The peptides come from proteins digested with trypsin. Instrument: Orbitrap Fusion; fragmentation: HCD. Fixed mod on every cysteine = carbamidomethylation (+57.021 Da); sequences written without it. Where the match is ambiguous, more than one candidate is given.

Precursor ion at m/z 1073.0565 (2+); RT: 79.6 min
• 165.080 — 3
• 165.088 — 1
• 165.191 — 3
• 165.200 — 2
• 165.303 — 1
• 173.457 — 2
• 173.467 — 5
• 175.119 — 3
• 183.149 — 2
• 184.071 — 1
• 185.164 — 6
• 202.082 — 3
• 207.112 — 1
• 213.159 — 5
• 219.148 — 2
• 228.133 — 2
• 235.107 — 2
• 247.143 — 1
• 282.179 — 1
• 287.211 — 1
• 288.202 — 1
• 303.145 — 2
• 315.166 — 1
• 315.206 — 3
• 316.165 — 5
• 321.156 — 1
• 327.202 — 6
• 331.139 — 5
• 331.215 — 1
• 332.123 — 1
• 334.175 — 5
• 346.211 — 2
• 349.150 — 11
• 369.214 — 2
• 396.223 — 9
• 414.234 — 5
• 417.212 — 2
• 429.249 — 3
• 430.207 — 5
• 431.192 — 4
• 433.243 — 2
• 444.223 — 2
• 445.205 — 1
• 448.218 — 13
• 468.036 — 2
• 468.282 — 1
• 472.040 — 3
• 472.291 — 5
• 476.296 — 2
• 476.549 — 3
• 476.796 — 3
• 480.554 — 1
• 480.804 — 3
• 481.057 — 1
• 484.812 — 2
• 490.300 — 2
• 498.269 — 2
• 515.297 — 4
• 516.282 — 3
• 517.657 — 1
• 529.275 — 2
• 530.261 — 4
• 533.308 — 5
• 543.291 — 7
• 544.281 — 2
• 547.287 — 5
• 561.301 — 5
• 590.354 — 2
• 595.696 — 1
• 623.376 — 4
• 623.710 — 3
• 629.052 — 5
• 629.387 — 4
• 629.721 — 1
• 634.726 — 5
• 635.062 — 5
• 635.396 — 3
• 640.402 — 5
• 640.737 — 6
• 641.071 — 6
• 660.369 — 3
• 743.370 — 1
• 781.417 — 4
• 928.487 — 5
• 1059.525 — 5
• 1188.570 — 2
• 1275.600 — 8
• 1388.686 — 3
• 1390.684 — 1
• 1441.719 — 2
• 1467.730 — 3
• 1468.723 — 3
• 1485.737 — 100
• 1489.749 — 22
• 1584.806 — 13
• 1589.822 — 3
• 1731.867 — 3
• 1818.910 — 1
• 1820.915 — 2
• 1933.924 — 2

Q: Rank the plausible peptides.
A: {"VINSFVPLSEMFGYATTLR": "almost certain"}

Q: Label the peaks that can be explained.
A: 1485.737 y13, 448.218 NSFV internal, 349.150 NSF internal, 396.223 b4-H2O, 1275.600 y11, 543.291 b5-H2O, 327.202 b3, 185.164 a2, 1059.525 y9, 414.234 b4, 213.159 b2, 561.301 b5, 334.175 SFV internal, 928.487 y8, 331.139 NSF-H2O internal, 316.165 SFV-H2O internal, 472.291 y4-H2O, 533.308 a5, 781.417 y7, 530.261 y9++, 660.369 b6, 1388.686 y12, 1468.723 y13-NH3, 1467.730 y13-H2O, 175.119 y1, 202.082 NS internal, 1731.867 y15, 228.133 IN internal, 544.281 b5-NH3, 1188.570 y10, 235.107 SF internal, 490.300 y4, 219.148 FV-CO internal, 1818.910 y16, 315.166 INS internal, 207.112 SF-CO internal, 288.202 y2, 247.143 FV internal, 743.370 y13++, 184.071 NS-H2O internal

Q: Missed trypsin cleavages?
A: None were missed.

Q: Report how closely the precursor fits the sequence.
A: Calculation gives m/z 1073.0561, hence an error of +0.4 ppm.

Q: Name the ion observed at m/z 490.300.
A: The identity of the m/z 490.300 peak is y4: the last 4 residues (TTLR), charge 1+.